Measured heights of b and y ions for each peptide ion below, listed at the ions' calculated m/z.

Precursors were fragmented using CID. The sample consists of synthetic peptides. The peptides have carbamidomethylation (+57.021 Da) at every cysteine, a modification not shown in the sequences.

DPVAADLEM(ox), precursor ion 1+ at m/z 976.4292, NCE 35
295.096 20 y2
312.155 30 b3
383.193 60 b4
408.180 40 y3
454.230 190 b5
523.207 70 y4
569.257 250 b6
594.244 110 y5
665.281 250 y6
682.341 749 b7
764.349 40 y7
811.383 999 b8
861.402 40 y8

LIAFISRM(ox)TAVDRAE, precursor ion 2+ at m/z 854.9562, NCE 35
298.213 40 b3
375.199 999 y3
401.253 10 b7++
445.281 70 b4
490.226 100 y4
532.761 10 y9++
558.365 50 b5
560.813 20 b10++
589.294 60 y5
610.347 10 b11++
632.819 30 y11++
660.331 180 y6
667.860 30 b12++
706.354 40 y12++
741.872 60 y13++
745.911 460 b13++
761.379 120 y7
781.430 250 b14++
798.414 30 y14++
801.498 250 b7
908.414 60 y8
948.534 30 b8
1049.581 40 b9
1120.618 60 b10
1219.687 120 b11
1334.714 849 b12

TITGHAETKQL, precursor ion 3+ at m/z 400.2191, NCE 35
215.139 80 b2
355.677 20 b7++
388.255 30 y3
413.725 20 y7++
442.235 10 y8++
492.759 999 y9++
549.301 20 y10++

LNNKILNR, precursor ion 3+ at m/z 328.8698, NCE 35
175.119 90 y1
201.627 40 y3++
228.134 130 b2
235.640 10 b4++
258.169 70 y4++
289.162 200 y2
292.182 70 b5++
322.216 190 y5++
342.177 10 b3
348.724 40 b6++
379.238 699 y6++
402.246 430 y3
405.745 70 b7++
436.259 999 y7++
470.272 60 b4
515.330 60 y4
583.356 40 b5

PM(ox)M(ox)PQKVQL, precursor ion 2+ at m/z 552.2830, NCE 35
244.166 20 y4++
245.095 290 b2
260.160 300 y2
308.195 10 y5++
356.721 90 y6++
359.229 120 y3
373.172 40 b6++
392.131 470 b3
422.706 200 b7++
430.239 170 y7++
486.736 999 b8++
487.324 460 y4
489.184 50 b4
503.757 110 y8++
615.382 20 y5
617.242 519 b5
712.435 619 y6
745.337 340 b6
844.406 539 b7
859.471 310 y7
972.464 20 b8
1006.506 20 y8

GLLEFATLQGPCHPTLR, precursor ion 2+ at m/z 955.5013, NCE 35
284.197 30 b3
288.203 20 y2
413.239 20 b4
486.303 190 y4
533.267 80 y9++
560.308 50 b5
623.362 90 y5
631.345 50 b6
640.332 30 y11++
675.851 70 y12++
732.393 70 b7
749.385 130 y13++
761.380 30 b14++
783.393 50 y6
811.903 10 b15++
813.906 100 y14++
845.477 30 b8
868.445 40 b16++
870.448 60 y15++
880.446 250 y7
926.991 70 y16++
937.467 999 y8
973.535 30 b9
1030.557 40 b10
1065.526 260 y9
1127.609 10 b11
1178.610 150 y10
1279.658 280 y11
1287.640 20 b12
1350.695 100 y12
1424.699 140 b13
1497.763 30 y13
1521.752 20 b14
1622.800 30 b15
1626.806 10 y14
1735.884 60 b16

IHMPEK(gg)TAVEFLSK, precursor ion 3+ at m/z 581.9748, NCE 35
234.145 130 y2
251.150 340 b2
347.229 30 y3
382.191 420 b3
397.226 70 y7++
425.716 280 b6++
447.750 40 y8++
476.239 210 b7++
479.243 20 b4
494.297 180 y4
511.758 609 b8++
561.292 300 b9++
568.819 190 y9++
608.286 180 b5
623.340 330 y5
625.814 150 b10++
633.340 30 y10++
681.867 440 y11++
699.348 70 b11++
722.408 759 y6
747.387 999 y12++
755.890 110 b12++
793.445 430 y7
799.406 80 b13++
815.917 60 y13++
850.424 70 b6
894.493 270 y8
951.472 20 b7
1022.509 10 b8

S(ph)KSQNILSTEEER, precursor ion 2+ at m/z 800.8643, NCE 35
296.101 40 b2
304.162 290 y2
369.663 10 b6++
383.133 30 b3
426.205 10 b7++
433.204 130 y3
469.721 20 b8++
511.191 40 b4
562.247 150 y4
609.802 20 y10++
625.234 30 b5
649.287 10 b11++
653.318 70 y11++
663.294 260 y5
713.809 20 b12++
717.365 430 y12++
738.318 90 b6
750.326 909 y6
851.402 110 b7
863.411 999 y7
938.434 40 b8
976.495 240 y8
1039.482 20 b9
1090.537 300 y9
1168.525 50 b10
1218.596 779 y10
1297.567 60 b11
1305.628 769 y11
1426.610 40 b12

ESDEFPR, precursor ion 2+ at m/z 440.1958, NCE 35
175.119 80 y1
272.172 999 y2
332.109 60 b3
375.674 100 y6++
419.240 789 y3
461.151 20 b4
548.283 40 y4
663.310 40 y5
705.273 20 b6
750.342 10 y6

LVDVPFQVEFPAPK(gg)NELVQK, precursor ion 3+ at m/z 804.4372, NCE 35
328.187 170 b3
427.255 130 b4
535.304 80 y8++
619.349 50 y10++
692.883 70 y11++
757.404 20 y12++
870.968 20 y14++
898.503 10 b8
944.502 60 y15++
962.994 10 b16++
993.028 999 y16++
1027.546 20 b9
1042.562 170 y17++
1069.600 30 y8
1100.076 569 y18++
1149.610 30 y19++
1174.614 10 b10
1237.690 40 y10
1342.704 10 b12
1384.758 20 y11

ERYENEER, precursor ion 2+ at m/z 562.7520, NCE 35
175.119 150 y1
286.151 80 b2
304.162 809 y2
433.204 50 y3
449.214 40 b3
475.696 10 b7++
498.231 999 y7++
547.247 310 y4
578.257 120 b4
676.290 70 y5
692.300 140 b5
821.342 909 b6
839.353 230 y6
950.385 280 b7

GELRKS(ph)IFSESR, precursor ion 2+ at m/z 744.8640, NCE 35
262.151 300 y2
300.155 40 b3
369.693 50 y6++
391.194 50 y3
453.192 20 y7++
456.257 120 b4
478.226 70 y4
517.239 30 y8++
584.352 380 b5
614.292 30 b10++
625.294 160 y5
651.832 999 y10++
657.808 50 b11++
716.353 100 y11++
738.378 130 y6
864.434 20 b7
905.376 280 y7
1011.502 60 b8
1033.471 40 y8
1227.577 90 b10
1314.609 20 b11